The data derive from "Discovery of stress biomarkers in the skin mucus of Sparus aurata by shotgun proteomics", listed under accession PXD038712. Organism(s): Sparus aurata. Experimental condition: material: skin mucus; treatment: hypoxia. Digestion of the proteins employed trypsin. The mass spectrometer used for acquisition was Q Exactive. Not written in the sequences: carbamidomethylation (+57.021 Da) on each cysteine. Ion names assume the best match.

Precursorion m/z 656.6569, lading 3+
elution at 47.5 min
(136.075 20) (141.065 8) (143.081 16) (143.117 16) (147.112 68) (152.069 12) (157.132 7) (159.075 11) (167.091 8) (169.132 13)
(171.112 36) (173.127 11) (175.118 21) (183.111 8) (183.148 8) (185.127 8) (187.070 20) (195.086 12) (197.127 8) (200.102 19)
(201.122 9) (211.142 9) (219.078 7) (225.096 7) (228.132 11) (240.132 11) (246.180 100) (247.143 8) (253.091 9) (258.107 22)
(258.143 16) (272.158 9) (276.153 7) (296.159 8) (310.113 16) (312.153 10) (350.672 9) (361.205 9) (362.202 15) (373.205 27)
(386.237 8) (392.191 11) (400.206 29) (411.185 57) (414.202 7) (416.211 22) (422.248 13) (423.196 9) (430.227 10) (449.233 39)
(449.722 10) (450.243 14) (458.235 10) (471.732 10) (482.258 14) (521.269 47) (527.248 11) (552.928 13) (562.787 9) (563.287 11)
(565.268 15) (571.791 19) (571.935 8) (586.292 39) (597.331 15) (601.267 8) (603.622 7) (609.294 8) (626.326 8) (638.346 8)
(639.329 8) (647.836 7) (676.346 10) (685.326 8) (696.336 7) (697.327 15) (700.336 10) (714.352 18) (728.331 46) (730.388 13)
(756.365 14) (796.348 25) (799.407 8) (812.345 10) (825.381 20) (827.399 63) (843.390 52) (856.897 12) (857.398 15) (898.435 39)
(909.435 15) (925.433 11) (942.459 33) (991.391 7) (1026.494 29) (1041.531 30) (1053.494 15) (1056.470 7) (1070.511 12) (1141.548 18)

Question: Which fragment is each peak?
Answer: y1 +K (147.112), y3 +SQ (362.202), y4 +S (449.233), y5 +H (586.292), y6 +Q (714.352), y7 +E (843.390), y8 +V (942.459), y8^2+ (471.732), y9 +Q (1070.511), y10 +A (1141.548), y15^2+ (856.897), y16^3+ +L (609.294), b2 +AA (143.081), b5 +LGH (450.243), b6 +D (565.268), b7 +Y (728.331), b8 +V (827.399), b8^2+ (414.202), b9 +A (898.435), b9^2+ (449.722), b10 +Q (1026.494), b11^2+ +V (563.287), y2-NH3 (258.143), y6-H2O (696.336), y6-NH3 (697.327), y7-H2O (825.381), y8-NH3 (925.433), y9-NH3 (1053.494), y9-NH3^2+ (527.248), a5 (422.248), a7 (700.336), a8 (799.407), int GHD (310.113), int LGHD (423.196), immonium Y (136.075), y15^2+ iso1 (857.398)

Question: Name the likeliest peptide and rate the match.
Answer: AALGHDYVAQVEQHSSQK
Est. probability: 99%